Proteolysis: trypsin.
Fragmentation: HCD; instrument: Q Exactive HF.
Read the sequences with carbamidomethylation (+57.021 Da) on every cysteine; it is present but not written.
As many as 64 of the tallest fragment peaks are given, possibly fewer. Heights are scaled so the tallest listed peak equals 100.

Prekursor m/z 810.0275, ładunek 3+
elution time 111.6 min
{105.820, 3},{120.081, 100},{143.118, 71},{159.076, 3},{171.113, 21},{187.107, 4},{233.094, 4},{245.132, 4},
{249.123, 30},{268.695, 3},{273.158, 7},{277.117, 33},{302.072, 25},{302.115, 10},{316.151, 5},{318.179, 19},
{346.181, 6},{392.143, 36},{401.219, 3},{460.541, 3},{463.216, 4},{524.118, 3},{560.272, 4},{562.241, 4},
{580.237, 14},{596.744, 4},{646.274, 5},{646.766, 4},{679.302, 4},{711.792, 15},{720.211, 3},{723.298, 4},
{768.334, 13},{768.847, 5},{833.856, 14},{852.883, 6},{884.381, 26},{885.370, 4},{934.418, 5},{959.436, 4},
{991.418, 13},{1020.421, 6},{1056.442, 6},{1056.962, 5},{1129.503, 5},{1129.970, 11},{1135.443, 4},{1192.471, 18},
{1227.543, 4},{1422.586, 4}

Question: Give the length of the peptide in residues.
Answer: The peptide is 22 residues long.

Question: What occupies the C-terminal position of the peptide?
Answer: Lysine, written K.

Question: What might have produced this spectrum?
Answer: {"GIFEDVTMIMVGDHGM[Oxidation]VGTCDK": "99%"}

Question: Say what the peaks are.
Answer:
y5: 580.237
y6: 679.302
y9: 1020.421
y10: 1135.443
y11: 1192.471
y11^2+: 596.744
y12^2+: 646.274
y13: 1422.586
y13^2+: 711.792
y14^2+: 768.334
y15^2+: 833.856
y16^2+: 884.381
y18^2+: 991.418
b2: 171.113
b3: 318.179
b5: 562.241
y12-CH4SO: 1227.543
a2: 143.118
internal-GT: 159.076
internal-TM: 233.094
internal-MI: 245.132
internal-FE-CO: 249.123
internal-FE: 277.117
internal-DVT: 316.151
internal-TMI: 346.181
internal-FED: 392.143
internal-IMVG: 401.219
F immonium: 120.081

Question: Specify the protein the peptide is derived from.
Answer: Alkaline-phosphatase-like family protein (At4g29680, Q9SU83), residues 306 to 327; it is shared, with other genes numbering 2.

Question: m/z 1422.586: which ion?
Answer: m/z 1422.586 corresponds to y13, i.e. the last 13 residues (MVGDHGMVGTCDK), charge 1+.